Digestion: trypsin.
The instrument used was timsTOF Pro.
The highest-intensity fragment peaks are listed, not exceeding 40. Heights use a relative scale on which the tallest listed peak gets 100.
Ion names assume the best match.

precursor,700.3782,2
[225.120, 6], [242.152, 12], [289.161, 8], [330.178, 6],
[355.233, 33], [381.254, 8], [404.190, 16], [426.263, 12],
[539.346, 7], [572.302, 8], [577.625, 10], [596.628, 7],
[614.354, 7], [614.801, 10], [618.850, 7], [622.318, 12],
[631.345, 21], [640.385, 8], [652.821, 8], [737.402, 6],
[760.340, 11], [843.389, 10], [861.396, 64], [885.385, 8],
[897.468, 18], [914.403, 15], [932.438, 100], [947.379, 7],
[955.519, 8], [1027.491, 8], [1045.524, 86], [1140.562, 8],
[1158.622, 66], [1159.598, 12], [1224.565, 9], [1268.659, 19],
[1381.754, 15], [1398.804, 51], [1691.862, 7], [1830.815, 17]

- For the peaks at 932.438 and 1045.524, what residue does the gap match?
  Spacing 113.086 -> leucine or isoleucine (L/I), residue mass 113.084.

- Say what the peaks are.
  y3 289.16
y4 404.19
y8 861.40
y9 932.44
y10 1045.52
y11 1158.62
b2 242.15
b3 355.23
b5 539.35
y8-18 843.39
y12-18 1268.66
b2-17 225.12

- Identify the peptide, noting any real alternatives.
  * LQLLATENIDGGR | 99%

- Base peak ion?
  m/z 932.438 is assigned as y9, that is, the last 9 residues (ATENIDGGR), charge 1+.

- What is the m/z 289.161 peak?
  The peak at m/z 289.161 belongs to y3, i.e. the last 3 residues (GGR), charge 1+.

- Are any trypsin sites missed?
  No, none.